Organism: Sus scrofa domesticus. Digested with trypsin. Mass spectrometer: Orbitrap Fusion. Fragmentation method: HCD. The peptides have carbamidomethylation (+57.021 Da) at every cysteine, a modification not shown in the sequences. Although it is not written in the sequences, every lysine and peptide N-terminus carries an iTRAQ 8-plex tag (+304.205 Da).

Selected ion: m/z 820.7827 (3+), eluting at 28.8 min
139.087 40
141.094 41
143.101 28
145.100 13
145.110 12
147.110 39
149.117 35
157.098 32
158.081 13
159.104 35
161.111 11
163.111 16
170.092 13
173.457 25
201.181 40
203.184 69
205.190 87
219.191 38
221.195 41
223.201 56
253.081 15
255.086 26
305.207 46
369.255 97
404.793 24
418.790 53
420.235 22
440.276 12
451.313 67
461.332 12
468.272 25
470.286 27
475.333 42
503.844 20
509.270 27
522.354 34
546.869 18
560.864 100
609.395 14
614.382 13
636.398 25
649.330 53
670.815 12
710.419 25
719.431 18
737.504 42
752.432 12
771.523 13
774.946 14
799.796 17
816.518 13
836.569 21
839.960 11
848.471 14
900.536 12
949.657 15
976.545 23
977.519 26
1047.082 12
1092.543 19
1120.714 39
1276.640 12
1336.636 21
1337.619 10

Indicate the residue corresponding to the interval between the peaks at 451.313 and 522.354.
gap=71.041; residue=alanine (A); residue mass=71.037

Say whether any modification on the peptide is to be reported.
Yes. What should be reported: deamidation on N8 and oxidation on M11.

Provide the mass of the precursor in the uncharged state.
The expression (m/z − 1.00728) × 3 evaluates to 2459.326 Da.

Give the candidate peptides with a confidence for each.
KVLGNPSN[+0.9840]EEM[+15.9949]NAK
Match probability: 95%
Competing matches: none

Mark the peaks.
305.207,tag ion
369.255,b1^2+
418.790,b2^2+
451.313,y1
475.333,b3^2+
503.844,b4^2+
522.354,y2
560.864,b5^2+
609.395,b6^2+
636.398,y3
670.815,y9^2+
710.419,b8^2+
719.431,y4-CH4SO
737.504,b1
774.946,b9^2+
836.569,b2
848.471,y5-CH4SO
949.657,b3
977.519,y6-CH4SO
1092.543,y7-CH4SO
1120.714,b5

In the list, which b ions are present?
b1, b2, b3, b4, b5, b6, b8 and b9.